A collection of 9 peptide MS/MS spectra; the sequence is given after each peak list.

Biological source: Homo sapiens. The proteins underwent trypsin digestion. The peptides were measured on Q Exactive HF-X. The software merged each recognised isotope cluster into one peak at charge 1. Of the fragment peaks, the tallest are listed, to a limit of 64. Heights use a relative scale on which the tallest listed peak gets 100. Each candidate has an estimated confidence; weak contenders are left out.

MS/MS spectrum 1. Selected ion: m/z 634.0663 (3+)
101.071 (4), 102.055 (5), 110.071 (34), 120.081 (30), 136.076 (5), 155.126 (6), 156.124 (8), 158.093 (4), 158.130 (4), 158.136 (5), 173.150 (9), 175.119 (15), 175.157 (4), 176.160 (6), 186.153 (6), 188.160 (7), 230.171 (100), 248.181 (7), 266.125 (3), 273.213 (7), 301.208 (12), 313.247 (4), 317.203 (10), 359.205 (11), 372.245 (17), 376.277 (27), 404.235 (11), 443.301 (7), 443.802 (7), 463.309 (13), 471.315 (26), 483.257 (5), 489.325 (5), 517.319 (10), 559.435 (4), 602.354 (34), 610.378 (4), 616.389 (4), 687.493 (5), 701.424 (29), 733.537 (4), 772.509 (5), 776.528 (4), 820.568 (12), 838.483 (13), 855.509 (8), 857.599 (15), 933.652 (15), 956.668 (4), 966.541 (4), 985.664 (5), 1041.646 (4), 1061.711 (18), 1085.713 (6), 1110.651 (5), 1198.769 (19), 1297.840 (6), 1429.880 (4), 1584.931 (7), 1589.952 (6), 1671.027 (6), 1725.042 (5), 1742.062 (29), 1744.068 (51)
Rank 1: (+229.16)-AAVMVHQLSK(+229.16)K(+229.16) at M+1
Posterior probability: 99%
What each peak is:
101.071 (4) [immonium Q], 102.055 (5) [?], 110.071 (34) [immonium H], 120.081 (30) [?], 136.076 (5) [?], 155.126 (6) [?], 156.124 (8) [?], 158.093 (4) [?], 158.130 (4) [?], 158.136 (5) [?], 173.150 (9) [?], 175.119 (15) [?], 175.157 (4) [?], 176.160 (6) [?], 186.153 (6) [?], 188.160 (7) [?], 230.171 (100) [tag ion], 248.181 (7) [?], 266.125 (3) [?], 273.213 (7) [a_1], 301.208 (12) [b_1], 313.247 (4) [?], 317.203 (10) [?], 359.205 (11) [?], 372.245 (17) [b_2], 376.277 (27) [y_1], 404.235 (11) [?], 443.301 (7) [?], 443.802 (7) [?], 463.309 (13) [?], 471.315 (26) [b_3], 483.257 (5) [?], 489.325 (5) [?], 517.319 (10) [?], 559.435 (4) [?], 602.354 (34) [b_4], 610.378 (4) [?], 616.389 (4) [?], 687.493 (5) [?], 701.424 (29) [b_5], 733.537 (4) [y_2], 772.509 (5) [?], 776.528 (4) [?], 820.568 (12) [y_3], 838.483 (13) [b_6], 855.509 (8) [?], 857.599 (15) [?], 933.652 (15) [y_4], 956.668 (4) [?], 966.541 (4) [b_7], 985.664 (5) [?], 1041.646 (4) [?], 1061.711 (18) [y_5], 1085.713 (6) [?], 1110.651 (5) [?], 1198.769 (19) [y_6], 1297.840 (6) [y_7], 1429.880 (4) [?], 1584.931 (7) [?], 1589.952 (6) [?], 1671.027 (6) [?], 1725.042 (5) [?], 1742.062 (29) [?], 1744.068 (51) [?]

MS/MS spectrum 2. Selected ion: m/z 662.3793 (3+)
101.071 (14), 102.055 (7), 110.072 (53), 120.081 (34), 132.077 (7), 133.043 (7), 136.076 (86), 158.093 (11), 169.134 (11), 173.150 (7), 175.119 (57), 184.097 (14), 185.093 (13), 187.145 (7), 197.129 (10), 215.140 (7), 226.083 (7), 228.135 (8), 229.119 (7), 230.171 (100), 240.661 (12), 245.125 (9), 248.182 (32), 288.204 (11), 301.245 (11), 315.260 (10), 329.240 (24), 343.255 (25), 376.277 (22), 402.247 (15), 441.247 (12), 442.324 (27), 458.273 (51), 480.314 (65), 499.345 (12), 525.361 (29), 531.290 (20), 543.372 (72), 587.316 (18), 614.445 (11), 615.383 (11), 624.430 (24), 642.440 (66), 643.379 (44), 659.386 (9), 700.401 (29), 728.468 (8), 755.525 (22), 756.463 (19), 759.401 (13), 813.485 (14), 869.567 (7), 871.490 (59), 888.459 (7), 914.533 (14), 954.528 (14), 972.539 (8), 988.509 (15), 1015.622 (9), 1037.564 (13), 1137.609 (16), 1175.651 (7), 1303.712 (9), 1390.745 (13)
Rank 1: (+229.16)-VLTVINQTQK(+100.02)ENLR
Posterior probability: 90%
What each peak is:
101.071 (14) [immonium Q], 102.055 (7) [immonium E], 110.072 (53) [?], 120.081 (34) [?], 132.077 (7) [?], 133.043 (7) [?], 136.076 (86) [?], 158.093 (11) [y_1-NH3], 169.134 (11) [?], 173.150 (7) [?], 175.119 (57) [y_1], 184.097 (14) [?], 185.093 (13) [?], 187.145 (7) [?], 197.129 (10) [?], 215.140 (7) [?], 226.083 (7) [?], 228.135 (8) [?], 229.119 (7) [?], 230.171 (100) [tag ion], 240.661 (12) [?], 245.125 (9) [?], 248.182 (32) [?], 288.204 (11) [y_2], 301.245 (11) [a_1], 315.260 (10) [?], 329.240 (24) [b_1], 343.255 (25) [?], 376.277 (22) [?], 402.247 (15) [y_3], 441.247 (12) [?], 442.324 (27) [b_2], 458.273 (51) [?], 480.314 (65) [?], 499.345 (12) [?], 525.361 (29) [b_3-H2O], 531.290 (20) [y_4], 543.372 (72) [b_3], 587.316 (18) [?], 614.445 (11) [a_4], 615.383 (11) [?], 624.430 (24) [b_4-H2O], 642.440 (66) [b_4], 643.379 (44) [?], 659.386 (9) [?], 700.401 (29) [?], 728.468 (8) [?], 755.525 (22) [b_5], 756.463 (19) [?], 759.401 (13) [y_5], 813.485 (14) [?], 869.567 (7) [b_6], 871.490 (59) [?], 888.459 (7) [?], 914.533 (14) [?], 954.528 (14) [?], 972.539 (8) [?], 988.509 (15) [y_7], 1015.622 (9) [?], 1037.564 (13) [?], 1137.609 (16) [?], 1175.651 (7) [?], 1303.712 (9) [?], 1390.745 (13) [?]

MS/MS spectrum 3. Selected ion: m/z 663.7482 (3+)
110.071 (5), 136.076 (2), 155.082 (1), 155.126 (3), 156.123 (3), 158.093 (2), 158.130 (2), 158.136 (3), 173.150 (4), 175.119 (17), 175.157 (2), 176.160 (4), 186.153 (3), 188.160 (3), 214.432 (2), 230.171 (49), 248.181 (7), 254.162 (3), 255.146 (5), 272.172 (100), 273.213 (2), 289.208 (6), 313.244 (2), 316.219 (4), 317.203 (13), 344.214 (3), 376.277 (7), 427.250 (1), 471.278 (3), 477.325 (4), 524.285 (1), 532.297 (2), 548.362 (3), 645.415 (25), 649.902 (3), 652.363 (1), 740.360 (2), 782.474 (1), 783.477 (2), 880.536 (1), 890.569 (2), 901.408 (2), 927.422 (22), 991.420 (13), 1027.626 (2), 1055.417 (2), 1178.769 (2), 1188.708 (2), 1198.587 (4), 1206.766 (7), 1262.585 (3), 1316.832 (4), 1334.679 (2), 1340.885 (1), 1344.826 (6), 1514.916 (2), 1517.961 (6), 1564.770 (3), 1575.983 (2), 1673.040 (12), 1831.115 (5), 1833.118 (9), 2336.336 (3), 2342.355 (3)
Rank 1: (+229.16)-SPGPPALK(+229.16)HPATK(+229.16) at M+1
Posterior probability: 99%
What each peak is:
110.071 (5) [immonium H], 136.076 (2) [?], 155.082 (1) [?], 155.126 (3) [?], 156.123 (3) [?], 158.093 (2) [?], 158.130 (2) [?], 158.136 (3) [?], 173.150 (4) [?], 175.119 (17) [?], 175.157 (2) [?], 176.160 (4) [?], 186.153 (3) [?], 188.160 (3) [?], 214.432 (2) [?], 230.171 (49) [tag ion], 248.181 (7) [?], 254.162 (3) [?], 255.146 (5) [?], 272.172 (100) [?], 273.213 (2) [?], 289.208 (6) [a_1], 313.244 (2) [?], 316.219 (4) [?], 317.203 (13) [b_1], 344.214 (3) [?], 376.277 (7) [y_1], 427.250 (1) [?], 471.278 (3) [b_3], 477.325 (4) [y_2], 524.285 (1) [?], 532.297 (2) [?], 548.362 (3) [y_3], 645.415 (25) [y_4], 649.902 (3) [?], 652.363 (1) [?], 740.360 (2) [?], 782.474 (1) [y_5], 783.477 (2) [y_5 isotope], 880.536 (1) [?], 890.569 (2) [?], 901.408 (2) [?], 927.422 (22) [?], 991.420 (13) [?], 1027.626 (2) [?], 1055.417 (2) [?], 1178.769 (2) [a_8], 1188.708 (2) [?], 1198.587 (4) [?], 1206.766 (7) [b_8], 1262.585 (3) [?], 1316.832 (4) [?], 1334.679 (2) [?], 1340.885 (1) [?], 1344.826 (6) [?], 1514.916 (2) [?], 1517.961 (6) [y_10], 1564.770 (3) [?], 1575.983 (2) [?], 1673.040 (12) [?], 1831.115 (5) [?], 1833.118 (9) [?], 2336.336 (3) [?], 2342.355 (3) [?]

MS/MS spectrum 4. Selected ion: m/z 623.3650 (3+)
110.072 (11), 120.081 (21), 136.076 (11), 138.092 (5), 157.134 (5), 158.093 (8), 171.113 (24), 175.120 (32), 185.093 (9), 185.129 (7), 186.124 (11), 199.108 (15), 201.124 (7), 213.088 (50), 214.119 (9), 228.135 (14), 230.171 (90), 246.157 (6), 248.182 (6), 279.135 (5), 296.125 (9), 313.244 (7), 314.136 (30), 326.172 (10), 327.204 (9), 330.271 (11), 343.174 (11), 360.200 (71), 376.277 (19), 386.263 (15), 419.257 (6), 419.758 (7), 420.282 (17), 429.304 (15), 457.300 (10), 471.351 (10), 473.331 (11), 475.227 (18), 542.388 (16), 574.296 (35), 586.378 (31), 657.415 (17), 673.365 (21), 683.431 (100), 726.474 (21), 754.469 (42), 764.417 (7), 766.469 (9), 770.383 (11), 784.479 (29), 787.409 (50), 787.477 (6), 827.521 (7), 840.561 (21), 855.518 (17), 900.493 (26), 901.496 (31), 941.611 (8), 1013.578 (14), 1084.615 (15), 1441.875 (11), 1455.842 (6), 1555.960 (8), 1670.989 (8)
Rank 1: TPDLK(+229.16)ALLNVVDNAR
Posterior probability: 99%
What each peak is:
110.072 (11) [?], 120.081 (21) [?], 136.076 (11) [?], 138.092 (5) [?], 157.134 (5) [?], 158.093 (8) [y_1-NH3], 171.113 (24) [a_2], 175.120 (32) [y_1], 185.093 (9) [?], 185.129 (7) [?], 186.124 (11) [?], 199.108 (15) [b_2], 201.124 (7) [?], 213.088 (50) [?], 214.119 (9) [?], 228.135 (14) [?], 230.171 (90) [tag ion], 246.157 (6) [y_2], 248.182 (6) [?], 279.135 (5) [y_5-NH3^2+], 296.125 (9) [b_3-H2O], 313.244 (7) [?], 314.136 (30) [b_3], 326.172 (10) [internal PDL], 327.204 (9) [internal LNV], 330.271 (11) [?], 343.174 (11) [y_3-NH3], 360.200 (71) [y_3], 376.277 (19) [?], 386.263 (15) [?], 419.257 (6) [b_6-H2O^2+], 419.758 (7) [b_6-H2O^2+ isotope], 420.282 (17) [?], 429.304 (15) [?], 457.300 (10) [?], 471.351 (10) [?], 473.331 (11) [?], 475.227 (18) [y_4], 542.388 (16) [internal LK(+229.16)A], 574.296 (35) [y_5], 586.378 (31) [internal DLK(+229.16)], 657.415 (17) [internal DLK(+229.16)A], 673.365 (21) [y_6], 683.431 (100) [internal PDLK(+229.16)], 726.474 (21) [?], 754.469 (42) [internal PDLK(+229.16)A], 764.417 (7) [?], 766.469 (9) [b_5-H2O], 770.383 (11) [y_7-NH3], 784.479 (29) [b_5], 787.409 (50) [y_7], 787.477 (6) [?], 827.521 (7) [a_6], 840.561 (21) [?], 855.518 (17) [b_6], 900.493 (26) [y_8], 901.496 (31) [?], 941.611 (8) [?], 1013.578 (14) [y_9], 1084.615 (15) [y_10], 1441.875 (11) [y_11], 1455.842 (6) [?], 1555.960 (8) [?], 1670.989 (8) [?]

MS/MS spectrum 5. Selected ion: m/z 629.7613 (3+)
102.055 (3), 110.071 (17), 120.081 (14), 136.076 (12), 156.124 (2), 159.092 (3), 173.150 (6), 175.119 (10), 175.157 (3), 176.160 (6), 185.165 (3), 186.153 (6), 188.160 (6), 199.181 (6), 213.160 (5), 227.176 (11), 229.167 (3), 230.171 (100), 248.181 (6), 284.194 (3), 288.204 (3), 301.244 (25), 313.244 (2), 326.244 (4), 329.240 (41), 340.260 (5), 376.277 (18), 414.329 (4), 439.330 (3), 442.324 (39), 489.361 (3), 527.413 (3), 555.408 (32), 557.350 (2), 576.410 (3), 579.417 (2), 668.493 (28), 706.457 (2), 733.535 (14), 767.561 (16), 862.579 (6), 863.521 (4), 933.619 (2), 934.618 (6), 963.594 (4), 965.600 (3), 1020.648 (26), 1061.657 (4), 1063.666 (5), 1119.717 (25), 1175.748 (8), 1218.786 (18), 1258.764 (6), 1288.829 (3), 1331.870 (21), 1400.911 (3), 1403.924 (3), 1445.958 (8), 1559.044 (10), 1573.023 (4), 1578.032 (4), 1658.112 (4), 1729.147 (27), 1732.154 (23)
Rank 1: (+229.16)-VLILVVSAEK(+229.16)K(+229.16) at M+1
Posterior probability: 99%
What each peak is:
102.055 (3) [immonium E], 110.071 (17) [?], 120.081 (14) [?], 136.076 (12) [?], 156.124 (2) [?], 159.092 (3) [?], 173.150 (6) [?], 175.119 (10) [?], 175.157 (3) [?], 176.160 (6) [?], 185.165 (3) [internal LV-CO], 186.153 (6) [?], 188.160 (6) [?], 199.181 (6) [internal LI-CO], 213.160 (5) [internal LV], 227.176 (11) [internal LI], 229.167 (3) [?], 230.171 (100) [tag ion], 248.181 (6) [?], 284.194 (3) [?], 288.204 (3) [?], 301.244 (25) [a_1], 313.244 (2) [?], 326.244 (4) [internal ILV], 329.240 (41) [b_1], 340.260 (5) [internal LIL], 376.277 (18) [y_1], 414.329 (4) [a_2], 439.330 (3) [internal LILV], 442.324 (39) [b_2], 489.361 (3) [?], 527.413 (3) [a_3], 555.408 (32) [b_3], 557.350 (2) [?], 576.410 (3) [?], 579.417 (2) [?], 668.493 (28) [b_4], 706.457 (2) [?], 733.535 (14) [y_2], 767.561 (16) [b_5], 862.579 (6) [y_3], 863.521 (4) [?], 933.619 (2) [y_4], 934.618 (6) [y_4 isotope], 963.594 (4) [?], 965.600 (3) [?], 1020.648 (26) [y_5], 1061.657 (4) [?], 1063.666 (5) [?], 1119.717 (25) [y_6], 1175.748 (8) [?], 1218.786 (18) [y_7], 1258.764 (6) [?], 1288.829 (3) [?], 1331.870 (21) [y_8], 1400.911 (3) [?], 1403.924 (3) [?], 1445.958 (8) [?], 1559.044 (10) [?], 1573.023 (4) [?], 1578.032 (4) [?], 1658.112 (4) [?], 1729.147 (27) [?], 1732.154 (23) [?]

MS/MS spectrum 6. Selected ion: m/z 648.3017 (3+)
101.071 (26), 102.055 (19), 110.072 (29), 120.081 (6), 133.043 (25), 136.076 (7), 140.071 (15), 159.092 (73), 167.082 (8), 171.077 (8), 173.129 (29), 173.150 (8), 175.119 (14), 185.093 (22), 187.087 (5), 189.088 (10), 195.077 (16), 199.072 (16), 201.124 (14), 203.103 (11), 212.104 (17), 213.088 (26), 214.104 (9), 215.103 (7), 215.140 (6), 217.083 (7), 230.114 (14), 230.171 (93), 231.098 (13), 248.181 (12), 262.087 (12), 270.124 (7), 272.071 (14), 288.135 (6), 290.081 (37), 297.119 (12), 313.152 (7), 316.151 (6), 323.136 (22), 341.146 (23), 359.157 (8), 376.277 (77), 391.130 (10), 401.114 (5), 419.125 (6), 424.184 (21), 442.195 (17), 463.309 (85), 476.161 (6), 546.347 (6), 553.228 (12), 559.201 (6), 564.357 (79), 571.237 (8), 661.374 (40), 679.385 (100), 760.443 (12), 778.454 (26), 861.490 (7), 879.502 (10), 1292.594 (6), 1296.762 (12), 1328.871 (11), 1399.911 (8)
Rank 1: ETQTEC(+57.02)EWTVDTSK(+229.16)
Posterior probability: 99%
What each peak is:
101.071 (26) [immonium Q], 102.055 (19) [a_1], 110.072 (29) [?], 120.081 (6) [?], 133.043 (25) [immonium C(cam)], 136.076 (7) [?], 140.071 (15) [?], 159.092 (73) [immonium W], 167.082 (8) [?], 171.077 (8) [internal TS-H2O], 173.129 (29) [internal TV-CO], 173.150 (8) [?], 175.119 (14) [?], 185.093 (22) [?], 187.087 (5) [?], 189.088 (10) [internal TS], 195.077 (16) [?], 199.072 (16) [internal DT-H2O], 201.124 (14) [internal TV], 203.103 (11) [a_2], 212.104 (17) [internal TQ-H2O], 213.088 (26) [b_2-H2O], 214.104 (9) [?], 215.103 (7) [internal VD], 215.140 (6) [?], 217.083 (7) [internal DT], 230.114 (14) [internal TQ], 230.171 (93) [tag ion], 231.098 (13) [b_2], 248.181 (12) [?], 262.087 (12) [internal EC(+57.02)-CO], 270.124 (7) [internal WT-H2O], 272.071 (14) [internal EC(+57.02)-H2O], 288.135 (6) [internal WT], 290.081 (37) [internal EC(+57.02)], 297.119 (12) [?], 313.152 (7) [?], 316.151 (6) [internal TVD], 323.136 (22) [?], 341.146 (23) [b_3-H2O], 359.157 (8) [b_3], 376.277 (77) [y_1], 391.130 (10) [internal TEC(+57.02)], 401.114 (5) [internal EC(+57.02)E-H2O], 419.125 (6) [internal EC(+57.02)E], 424.184 (21) [?], 442.195 (17) [b_4-H2O], 463.309 (85) [y_2], 476.161 (6) [internal C(+57.02)EW], 546.347 (6) [y_3-H2O], 553.228 (12) [?], 559.201 (6) [?], 564.357 (79) [y_3], 571.237 (8) [b_5-H2O], 661.374 (40) [y_4-H2O], 679.385 (100) [y_4], 760.443 (12) [y_5-H2O], 778.454 (26) [y_5], 861.490 (7) [y_6-H2O], 879.502 (10) [y_6], 1292.594 (6) [?], 1296.762 (12) [?], 1328.871 (11) [?], 1399.911 (8) [?]

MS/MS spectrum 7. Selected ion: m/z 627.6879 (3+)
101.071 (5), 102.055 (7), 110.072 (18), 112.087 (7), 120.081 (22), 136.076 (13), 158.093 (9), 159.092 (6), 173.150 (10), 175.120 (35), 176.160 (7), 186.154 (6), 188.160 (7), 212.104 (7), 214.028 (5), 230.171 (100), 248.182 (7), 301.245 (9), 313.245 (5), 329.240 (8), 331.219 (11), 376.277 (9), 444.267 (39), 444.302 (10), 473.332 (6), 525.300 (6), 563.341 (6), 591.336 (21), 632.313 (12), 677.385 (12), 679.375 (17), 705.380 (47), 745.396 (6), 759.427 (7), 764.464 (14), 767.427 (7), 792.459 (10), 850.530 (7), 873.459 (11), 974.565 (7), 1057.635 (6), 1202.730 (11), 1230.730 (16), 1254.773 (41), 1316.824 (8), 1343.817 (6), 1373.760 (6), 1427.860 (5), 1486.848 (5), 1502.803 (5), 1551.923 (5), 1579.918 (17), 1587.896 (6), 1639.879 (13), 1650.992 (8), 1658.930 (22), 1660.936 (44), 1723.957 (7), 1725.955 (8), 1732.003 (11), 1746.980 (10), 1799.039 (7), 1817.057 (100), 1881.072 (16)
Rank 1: (+229.16)-TLWENK(+229.16)LM(+15.99)QSR at M+1
Posterior probability: 90%
What each peak is:
101.071 (5) [immonium Q], 102.055 (7) [immonium E], 110.072 (18) [?], 112.087 (7) [immonium R-NH3], 120.081 (22) [?], 136.076 (13) [?], 158.093 (9) [y_1-NH3], 159.092 (6) [immonium W], 173.150 (10) [?], 175.120 (35) [y_1], 176.160 (7) [?], 186.154 (6) [?], 188.160 (7) [?], 212.104 (7) [?], 214.028 (5) [?], 230.171 (100) [tag ion], 248.182 (7) [?], 301.245 (9) [?], 313.245 (5) [?], 329.240 (8) [?], 331.219 (11) [b_1], 376.277 (9) [?], 444.267 (39) [?], 444.302 (10) [b_2], 473.332 (6) [?], 525.300 (6) [?], 563.341 (6) [?], 591.336 (21) [?], 632.313 (12) [?], 677.385 (12) [?], 679.375 (17) [?], 705.380 (47) [?], 745.396 (6) [?], 759.427 (7) [b_4], 764.464 (14) [?], 767.427 (7) [?], 792.459 (10) [?], 850.530 (7) [?], 873.459 (11) [?], 974.565 (7) [?], 1057.635 (6) [y_7-CH4SO], 1202.730 (11) [a_6], 1230.730 (16) [b_6], 1254.773 (41) [?], 1316.824 (8) [?], 1343.817 (6) [b_7], 1373.760 (6) [?], 1427.860 (5) [?], 1486.848 (5) [?], 1502.803 (5) [?], 1551.923 (5) [?], 1579.918 (17) [?], 1587.896 (6) [?], 1639.879 (13) [?], 1650.992 (8) [?], 1658.930 (22) [?], 1660.936 (44) [?], 1723.957 (7) [?], 1725.955 (8) [?], 1732.003 (11) [?], 1746.980 (10) [?], 1799.039 (7) [?], 1817.057 (100) [?], 1881.072 (16) [?]

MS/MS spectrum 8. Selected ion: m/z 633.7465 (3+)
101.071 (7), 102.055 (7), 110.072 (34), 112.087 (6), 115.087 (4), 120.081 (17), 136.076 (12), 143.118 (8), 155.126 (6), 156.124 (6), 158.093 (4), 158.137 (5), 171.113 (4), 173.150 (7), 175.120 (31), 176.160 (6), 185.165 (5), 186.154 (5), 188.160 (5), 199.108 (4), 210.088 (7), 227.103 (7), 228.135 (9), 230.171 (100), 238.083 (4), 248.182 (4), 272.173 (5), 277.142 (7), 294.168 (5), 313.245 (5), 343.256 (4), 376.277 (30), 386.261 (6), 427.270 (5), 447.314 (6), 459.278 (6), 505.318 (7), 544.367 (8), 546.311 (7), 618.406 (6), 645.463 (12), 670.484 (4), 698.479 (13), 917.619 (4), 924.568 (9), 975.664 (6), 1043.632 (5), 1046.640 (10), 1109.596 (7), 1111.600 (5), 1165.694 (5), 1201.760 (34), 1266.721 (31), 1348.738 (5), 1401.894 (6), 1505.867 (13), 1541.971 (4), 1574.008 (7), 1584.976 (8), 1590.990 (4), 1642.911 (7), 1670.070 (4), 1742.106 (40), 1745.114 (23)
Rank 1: GLGLK(+229.16)PEK(+229.16)LEK(+229.16)
Posterior probability: 99%
What each peak is:
101.071 (7) [?], 102.055 (7) [immonium E], 110.072 (34) [?], 112.087 (6) [?], 115.087 (4) [?], 120.081 (17) [?], 136.076 (12) [?], 143.118 (8) [a_2], 155.126 (6) [?], 156.124 (6) [?], 158.093 (4) [?], 158.137 (5) [?], 171.113 (4) [b_2], 173.150 (7) [?], 175.120 (31) [?], 176.160 (6) [?], 185.165 (5) [?], 186.154 (5) [?], 188.160 (5) [?], 199.108 (4) [?], 210.088 (7) [?], 227.103 (7) [?], 228.135 (9) [b_3], 230.171 (100) [tag ion], 238.083 (4) [?], 248.182 (4) [?], 272.173 (5) [?], 277.142 (7) [?], 294.168 (5) [?], 313.245 (5) [?], 343.256 (4) [?], 376.277 (30) [y_1], 386.261 (6) [?], 427.270 (5) [?], 447.314 (6) [?], 459.278 (6) [?], 505.318 (7) [y_2], 544.367 (8) [?], 546.311 (7) [?], 618.406 (6) [y_3], 645.463 (12) [?], 670.484 (4) [a_5], 698.479 (13) [b_5], 917.619 (4) [?], 924.568 (9) [b_7], 975.664 (6) [y_4], 1043.632 (5) [?], 1046.640 (10) [?], 1109.596 (7) [?], 1111.600 (5) [?], 1165.694 (5) [?], 1201.760 (34) [y_6], 1266.721 (31) [?], 1348.738 (5) [?], 1401.894 (6) [?], 1505.867 (13) [?], 1541.971 (4) [?], 1574.008 (7) [?], 1584.976 (8) [?], 1590.990 (4) [?], 1642.911 (7) [?], 1670.070 (4) [?], 1742.106 (40) [?], 1745.114 (23) [?]

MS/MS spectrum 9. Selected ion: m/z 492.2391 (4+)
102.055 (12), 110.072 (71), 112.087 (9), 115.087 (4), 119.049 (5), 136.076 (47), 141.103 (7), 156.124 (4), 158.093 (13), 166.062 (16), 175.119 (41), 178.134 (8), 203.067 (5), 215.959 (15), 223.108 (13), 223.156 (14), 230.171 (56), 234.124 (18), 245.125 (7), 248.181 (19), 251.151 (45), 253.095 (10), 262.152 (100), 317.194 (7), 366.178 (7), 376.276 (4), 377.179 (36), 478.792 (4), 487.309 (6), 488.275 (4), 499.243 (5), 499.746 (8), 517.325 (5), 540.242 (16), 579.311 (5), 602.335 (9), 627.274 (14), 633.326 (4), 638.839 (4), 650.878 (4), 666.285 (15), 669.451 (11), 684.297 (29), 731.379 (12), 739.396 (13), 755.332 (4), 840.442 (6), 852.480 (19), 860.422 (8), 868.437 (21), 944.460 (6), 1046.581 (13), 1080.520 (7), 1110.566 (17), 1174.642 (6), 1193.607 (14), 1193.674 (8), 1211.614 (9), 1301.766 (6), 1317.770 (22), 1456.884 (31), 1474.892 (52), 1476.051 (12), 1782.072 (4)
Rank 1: LHDEK(+229.16)EETAGSYDSR
Posterior probability: 99%
What each peak is:
102.055 (12) [immonium E], 110.072 (71) [immonium H], 112.087 (9) [immonium R-NH3], 115.087 (4) [?], 119.049 (5) [?], 136.076 (47) [immonium Y], 141.103 (7) [?], 156.124 (4) [?], 158.093 (13) [y_1-NH3], 166.062 (16) [?], 175.119 (41) [y_1], 178.134 (8) [?], 203.067 (5) [internal DS], 215.959 (15) [?], 223.108 (13) [?], 223.156 (14) [a_2], 230.171 (56) [tag ion], 234.124 (18) [?], 245.125 (7) [y_2-NH3], 248.181 (19) [?], 251.151 (45) [b_2], 253.095 (10) [internal HD], 262.152 (100) [y_2], 317.194 (7) [?], 366.178 (7) [b_3], 376.276 (4) [?], 377.179 (36) [y_3], 478.792 (4) [?], 487.309 (6) [internal EK(+229.16)], 488.275 (4) [?], 499.243 (5) [?], 499.746 (8) [?], 517.325 (5) [?], 540.242 (16) [y_4], 579.311 (5) [?], 602.335 (9) [internal DEK(+229.16)], 627.274 (14) [y_5], 633.326 (4) [?], 638.839 (4) [?], 650.878 (4) [?], 666.285 (15) [y_6-H2O], 669.451 (11) [?], 684.297 (29) [y_6], 731.379 (12) [internal DEK(+229.16)E], 739.396 (13) [internal HDEK(+229.16)], 755.332 (4) [y_7], 840.442 (6) [?], 852.480 (19) [b_5], 860.422 (8) [?], 868.437 (21) [?], 944.460 (6) [?], 1046.581 (13) [?], 1080.520 (7) [?], 1110.566 (17) [b_7], 1174.642 (6) [?], 1193.607 (14) [b_8-H2O], 1193.674 (8) [?], 1211.614 (9) [b_8], 1301.766 (6) [?], 1317.770 (22) [?], 1456.884 (31) [?], 1474.892 (52) [?], 1476.051 (12) [?], 1782.072 (4) [?]